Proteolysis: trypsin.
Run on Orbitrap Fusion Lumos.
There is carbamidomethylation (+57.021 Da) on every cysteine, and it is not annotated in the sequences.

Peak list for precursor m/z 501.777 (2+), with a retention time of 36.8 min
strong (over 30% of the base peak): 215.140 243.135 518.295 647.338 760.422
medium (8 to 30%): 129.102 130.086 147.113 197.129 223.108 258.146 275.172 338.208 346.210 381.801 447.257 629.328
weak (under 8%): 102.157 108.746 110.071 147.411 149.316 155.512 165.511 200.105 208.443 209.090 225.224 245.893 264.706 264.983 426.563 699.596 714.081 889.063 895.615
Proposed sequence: ELLEATAQK
Reliability: very high
Other contenders: -
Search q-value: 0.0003
Precursor neutral mass: 1001.539 Da
Fragment assignments: 129.10 y1-H2O, 130.09 y1-NH3, 147.11 y1, 200.11 int(AQ), 215.14 a2, 243.14 b2, 258.15 y2-NH3, 275.17 y2, 338.21 b3-H2O, 346.21 y3, 447.26 y4, 518.30 y5, 629.33 y6-H2O, 647.34 y6, 760.42 y7